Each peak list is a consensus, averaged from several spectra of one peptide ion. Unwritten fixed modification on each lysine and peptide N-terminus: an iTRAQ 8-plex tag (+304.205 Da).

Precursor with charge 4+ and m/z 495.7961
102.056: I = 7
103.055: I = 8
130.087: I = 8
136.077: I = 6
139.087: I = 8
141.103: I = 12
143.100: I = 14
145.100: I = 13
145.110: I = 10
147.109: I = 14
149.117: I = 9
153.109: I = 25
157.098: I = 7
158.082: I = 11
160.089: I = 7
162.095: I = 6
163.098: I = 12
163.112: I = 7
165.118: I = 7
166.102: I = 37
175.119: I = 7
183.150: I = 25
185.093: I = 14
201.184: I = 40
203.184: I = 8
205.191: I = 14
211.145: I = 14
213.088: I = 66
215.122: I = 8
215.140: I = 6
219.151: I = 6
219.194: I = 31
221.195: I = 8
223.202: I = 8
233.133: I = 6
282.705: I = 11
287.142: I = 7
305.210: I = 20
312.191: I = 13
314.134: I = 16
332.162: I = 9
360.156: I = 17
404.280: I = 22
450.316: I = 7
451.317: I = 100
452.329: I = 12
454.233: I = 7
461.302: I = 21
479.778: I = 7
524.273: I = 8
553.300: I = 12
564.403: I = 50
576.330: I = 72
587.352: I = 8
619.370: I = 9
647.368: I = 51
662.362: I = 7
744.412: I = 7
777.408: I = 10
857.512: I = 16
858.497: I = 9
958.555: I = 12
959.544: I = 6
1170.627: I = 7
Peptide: VGDAPITPDFVLK
How sure: secure, 99%
Mods: only the fixed ones; Formula: C78[13C]14H150N20[15N]2O25; Share of listed intensity explained: 44%; Protein's organism: Escherichia coli; Order not shown by the fragments: P8-D9, F10-V11
Annotated peaks: 451.317 (y1+ +K), 564.403 (y2+ +L), 282.705 (y2++), 404.280 (b1+ +V), 461.302 (b2+ +G), 576.330 (b3+ +D), 647.368 (b4+ +A), 744.412 (b5+ +P), 857.512 (b6+ +I), 958.555 (b7+ +T), 1170.627 (b9+ +PD), 619.370 (a4+), 312.191 (internal PIT), 314.134 (internal TPD), 360.156 (internal PDF), 524.273 (internal PITPD), 305.210 (cleaved tag), 959.544 (b7+ 13C)

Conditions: Species: Escherichia coli. Fragmentation used: HCD.